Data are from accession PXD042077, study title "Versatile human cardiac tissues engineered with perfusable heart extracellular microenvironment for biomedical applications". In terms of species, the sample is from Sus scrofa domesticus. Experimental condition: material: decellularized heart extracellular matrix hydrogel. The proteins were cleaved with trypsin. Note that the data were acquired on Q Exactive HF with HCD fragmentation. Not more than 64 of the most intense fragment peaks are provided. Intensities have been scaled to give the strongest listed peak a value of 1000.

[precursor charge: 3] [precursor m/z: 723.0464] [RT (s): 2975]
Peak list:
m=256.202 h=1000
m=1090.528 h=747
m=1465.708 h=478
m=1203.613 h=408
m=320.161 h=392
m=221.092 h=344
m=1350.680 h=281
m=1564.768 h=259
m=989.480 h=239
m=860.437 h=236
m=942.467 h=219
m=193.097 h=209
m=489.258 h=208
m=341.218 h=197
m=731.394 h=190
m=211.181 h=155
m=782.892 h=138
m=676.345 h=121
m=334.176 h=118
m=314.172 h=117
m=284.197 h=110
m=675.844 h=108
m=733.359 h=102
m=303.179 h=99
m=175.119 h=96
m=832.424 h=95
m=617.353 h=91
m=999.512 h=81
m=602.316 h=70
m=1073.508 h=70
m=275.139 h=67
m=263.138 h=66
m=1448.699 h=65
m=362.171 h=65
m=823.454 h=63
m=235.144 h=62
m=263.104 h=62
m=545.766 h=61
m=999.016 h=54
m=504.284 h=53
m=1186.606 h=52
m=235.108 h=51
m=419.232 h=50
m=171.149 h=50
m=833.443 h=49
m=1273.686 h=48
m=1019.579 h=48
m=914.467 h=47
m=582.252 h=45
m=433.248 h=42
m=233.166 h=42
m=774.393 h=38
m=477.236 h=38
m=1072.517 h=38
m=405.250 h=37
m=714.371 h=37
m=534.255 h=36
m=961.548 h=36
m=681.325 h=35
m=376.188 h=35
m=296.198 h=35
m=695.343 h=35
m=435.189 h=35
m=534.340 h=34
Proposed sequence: [Carbamidomethyl]-IIGYVVDFLTEENKWQR
Probability: 0.80
Close rivals: another sequence or form, probability 0.20
Observed mass: 2166.117 Da
Assigned peaks:
175.119	y1
193.097	int(GY-28)
221.092	int(GY)
235.108	int(DF-28)
235.144	int(YV-28)
256.202	a2
263.104	int(DF)
263.138	int(YV)
284.197	b2
303.179	y2
314.172	int(VVD)
320.161	int(GYV)
334.176	int(IGY)
341.218	b3
362.171	int(VDF)
376.188	int(DFL)
419.232	int(GYVV)
477.236	int(YVVD)
489.258	y3
504.284	b4
545.766	y8^2
602.316	y9^2
617.353	y4
675.844	y10^2
676.345	y10^2 iso1
714.371	y5-17
731.394	y5
733.359	y11^2
782.892	y12^2
832.424	y13^2
860.437	y6
942.467	y15^2
989.480	y7
999.016	y16^2
999.512	y16^2 iso1
1072.517	y8-18
1073.508	y8-17
1090.528	y8
1203.613	y9
1350.680	y10
1465.708	y11
1564.768	y12